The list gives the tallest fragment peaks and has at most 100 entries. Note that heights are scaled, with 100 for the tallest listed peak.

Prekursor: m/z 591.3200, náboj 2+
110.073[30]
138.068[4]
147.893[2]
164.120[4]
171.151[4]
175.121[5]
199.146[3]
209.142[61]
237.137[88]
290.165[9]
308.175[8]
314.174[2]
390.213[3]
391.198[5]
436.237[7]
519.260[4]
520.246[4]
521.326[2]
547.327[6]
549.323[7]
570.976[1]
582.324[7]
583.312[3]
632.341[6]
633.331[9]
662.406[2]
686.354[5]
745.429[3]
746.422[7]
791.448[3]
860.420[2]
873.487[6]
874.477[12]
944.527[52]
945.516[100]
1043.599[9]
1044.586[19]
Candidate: HVAQILESQ[Deamidated]R
Est. probability: 0.95
Mods: deamidation on Q9
Molecular formula: C50H84N16O17
Calculated mass: 1180.6200 Da
Intensity explained: 77%
From protein: Rho guanine nucleotide exchange factor 25 (ARHGEF25, Q86VW2)
Protein positions: 460-469
Order taken from the database: S8-Q9
Marked peaks: {"imm(H)": 110.073, "y1": 175.121, "a2": 209.142, "b2": 237.137, "b3-H2O": 290.165, "b3": 308.175, "y3": 391.198, "b4": 436.237, "y4": 520.246, "a5": 521.326, "b5": 549.323, "prec-H2O++": 582.324, "y5": 633.331, "b6": 662.406, "y6": 746.422, "b7": 791.448, "y7": 874.477, "y8": 945.516, "y9": 1044.586}

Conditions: This one is from Homo sapiens. Cleavage enzyme: trypsin. Frag. method: HCD.